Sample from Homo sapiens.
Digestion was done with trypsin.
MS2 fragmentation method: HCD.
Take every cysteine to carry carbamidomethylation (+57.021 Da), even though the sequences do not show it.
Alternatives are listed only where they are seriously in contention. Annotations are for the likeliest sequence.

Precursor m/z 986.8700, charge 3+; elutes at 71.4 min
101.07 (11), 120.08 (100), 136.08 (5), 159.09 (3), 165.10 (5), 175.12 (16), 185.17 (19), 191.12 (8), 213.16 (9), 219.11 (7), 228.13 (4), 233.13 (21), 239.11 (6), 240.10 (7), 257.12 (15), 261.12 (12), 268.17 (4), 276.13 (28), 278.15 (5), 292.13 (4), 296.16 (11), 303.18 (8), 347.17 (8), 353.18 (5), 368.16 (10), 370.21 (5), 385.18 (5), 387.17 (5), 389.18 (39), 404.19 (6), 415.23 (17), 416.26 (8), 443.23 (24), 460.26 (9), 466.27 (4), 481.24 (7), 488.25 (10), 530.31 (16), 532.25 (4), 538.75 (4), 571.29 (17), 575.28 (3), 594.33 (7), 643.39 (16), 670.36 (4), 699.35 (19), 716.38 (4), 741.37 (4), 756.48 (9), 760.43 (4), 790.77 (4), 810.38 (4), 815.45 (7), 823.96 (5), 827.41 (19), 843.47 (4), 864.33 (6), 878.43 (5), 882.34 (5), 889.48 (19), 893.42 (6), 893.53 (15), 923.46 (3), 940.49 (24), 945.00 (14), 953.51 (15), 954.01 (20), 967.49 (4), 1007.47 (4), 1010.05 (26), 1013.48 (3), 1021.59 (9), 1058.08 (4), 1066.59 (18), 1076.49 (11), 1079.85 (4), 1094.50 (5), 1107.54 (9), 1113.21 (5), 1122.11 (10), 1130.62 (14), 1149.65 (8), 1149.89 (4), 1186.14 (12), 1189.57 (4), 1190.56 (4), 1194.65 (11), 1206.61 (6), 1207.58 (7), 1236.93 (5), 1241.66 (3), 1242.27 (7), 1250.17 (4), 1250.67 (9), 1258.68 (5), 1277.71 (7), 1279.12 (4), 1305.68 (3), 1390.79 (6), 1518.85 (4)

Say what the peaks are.
  175.12 y1
  303.18 y2
  416.26 y3
  530.31 y4
  643.39 y5
  756.48 y6
  893.53 y7
  1021.59 y8
  1149.65 y9
  1277.71 y10
  1390.79 y11
  1518.85 y12
  823.96 y13(2+)
  889.48 y14(2+)
  953.51 y15(2+)
  1010.05 y16(2+)
  1066.59 y17(2+)
  1130.62 y18(2+)
  1194.65 y19(2+)
  1258.68 y20(2+)
  296.16 b3
  443.23 b4
  571.29 b5
  699.35 b6
  827.41 b7
  940.49 b8
  815.45 y13-NH3(2+)
  945.00 y15-NH3(2+)
  1058.08 y17-NH3(2+)
  1122.11 y18-NH3(2+)
  1186.14 y19-NH3(2+)
  1250.17 y20-NH3(2+)
  278.15 b3-H2O
  810.38 b7-NH3
  923.46 b8-NH3
  268.17 a3
  415.23 a4
  191.12 int. AF-CO
  219.11 int. AF
  228.13 int. LN
  257.12 int. QQ
  276.13 int. FQ
  347.17 int. AFQ
  370.21 int. QQL
  385.18 int. QQQ
  404.19 int. FQQ
  460.26 int. LAFQ
  532.25 int. FQQQ
  101.07 imm Q
  120.08 imm F
  954.01 y15(2+)+i
  1250.67 y20-NH3(2+)+i

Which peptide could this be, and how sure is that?
[Gln->pyro-Glu]-QLAFQQQLLQMQQLQQQHLLNLQR, probability 0.99

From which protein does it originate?
Forkhead box protein P4 (FOXP4, Q8IVH2), residues 176 to 199.

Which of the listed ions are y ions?
y1, y2, y3, y4, y5, y6, y7, y8, y9, y10, y11, y12, y13, y14, y15, y16, y17, y18, y19 and y20.

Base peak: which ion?
The peak at m/z 120.08 belongs to imm F, i.e. the immonium ion of phenylalanine.

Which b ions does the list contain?
b3, b4, b5, b6, b7 and b8.